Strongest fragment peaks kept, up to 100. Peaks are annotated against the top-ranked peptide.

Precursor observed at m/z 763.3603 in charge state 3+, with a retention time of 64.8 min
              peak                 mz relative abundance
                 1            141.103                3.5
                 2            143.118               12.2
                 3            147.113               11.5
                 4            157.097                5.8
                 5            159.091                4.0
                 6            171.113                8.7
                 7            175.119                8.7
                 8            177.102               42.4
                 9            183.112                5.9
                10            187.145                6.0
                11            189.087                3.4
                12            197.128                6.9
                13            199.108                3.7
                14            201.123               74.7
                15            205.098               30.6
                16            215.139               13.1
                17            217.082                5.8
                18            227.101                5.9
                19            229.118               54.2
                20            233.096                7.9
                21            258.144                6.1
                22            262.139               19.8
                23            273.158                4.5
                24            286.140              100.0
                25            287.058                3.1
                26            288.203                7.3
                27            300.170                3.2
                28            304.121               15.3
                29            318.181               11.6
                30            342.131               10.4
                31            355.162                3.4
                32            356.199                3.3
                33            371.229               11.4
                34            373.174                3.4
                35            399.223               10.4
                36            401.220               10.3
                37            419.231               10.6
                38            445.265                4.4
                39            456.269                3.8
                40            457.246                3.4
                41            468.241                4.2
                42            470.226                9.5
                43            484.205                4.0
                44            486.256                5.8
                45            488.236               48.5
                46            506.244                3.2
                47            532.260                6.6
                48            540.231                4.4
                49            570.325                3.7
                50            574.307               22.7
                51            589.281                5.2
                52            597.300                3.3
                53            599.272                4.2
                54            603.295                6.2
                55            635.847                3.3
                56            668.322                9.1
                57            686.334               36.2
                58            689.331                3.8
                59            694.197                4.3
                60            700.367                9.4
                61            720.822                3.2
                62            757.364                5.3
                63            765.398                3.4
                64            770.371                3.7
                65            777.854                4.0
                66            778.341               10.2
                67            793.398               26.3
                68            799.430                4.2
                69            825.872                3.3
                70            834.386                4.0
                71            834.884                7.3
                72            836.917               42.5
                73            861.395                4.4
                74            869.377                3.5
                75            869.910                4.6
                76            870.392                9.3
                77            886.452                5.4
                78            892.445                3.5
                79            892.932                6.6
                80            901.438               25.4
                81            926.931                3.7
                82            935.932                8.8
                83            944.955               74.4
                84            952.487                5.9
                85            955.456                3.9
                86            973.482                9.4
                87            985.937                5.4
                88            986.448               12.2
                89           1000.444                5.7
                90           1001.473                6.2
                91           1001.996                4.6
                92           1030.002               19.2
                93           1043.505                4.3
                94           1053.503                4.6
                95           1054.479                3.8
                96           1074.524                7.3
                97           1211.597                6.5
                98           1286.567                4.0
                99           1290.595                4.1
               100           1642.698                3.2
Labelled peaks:
| m/z | ion |
|---|---|
| 147.11 | y1 |
| 262.14 | y2 |
| 488.24 | y4 |
| 589.28 | y5 |
| 686.33 | y6 |
| 799.43 | y7 |
| 886.45 | y8 |
| 973.48 | y9 |
| 1074.52 | y10 |
| 1211.60 | y11 |
| 720.82 | y13++ |
| 777.85 | y14++ |
| 834.39 | y15++ |
| 869.91 | y16++ |
| 985.94 | y18++ |
| 205.10 | b2 |
| 318.18 | b3 |
| 419.23 | b4 |
| 373.17 | y3-H2O |
| 470.23 | y4-H2O |
| 286.14 | y5-H2O++ |
| 668.32 | y6-H2O |
| 597.30 | y11-H2O++ |
| 825.87 | y15-NH3++ |
| 861.40 | y16-NH3++ |
| 300.17 | b3-H2O |
| 401.22 | b4-H2O |
| 532.26 | b5-H2O |
| 603.30 | b6-H2O |
| 599.27 | b11-NH3++ |
| 177.10 | a2 |
| 757.36 | p-H2O+++ |
| 342.13 | int. PED |
| 399.22 | int. SLPT |
| 540.23 | int. PTPED |
| 834.88 | y15++ isotope |
| 986.45 | y18++ isotope |
Top hit: GFITMALNS[-18.0106]C[+57.0215]HTSSLPTPEDK - 0.85
Molecular formula: C98H154N26O33S2
Error: -1.0 ppm
Share of listed intensity explained: 43%
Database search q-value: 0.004
Precursor neutral mass: 2287.059 Da
Order taken from the database: G1-F2, S9-C10, P18-E19

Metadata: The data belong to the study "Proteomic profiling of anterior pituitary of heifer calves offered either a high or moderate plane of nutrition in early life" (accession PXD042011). The analysed material came from Bos taurus. Sample conditions: material: anterior pituitary; treatment: high plane of nutrition; time: 21 weeks of age. The proteins underwent trypsin digestion. Fragmentation by HCD; spectra measured on Q Exactive HF.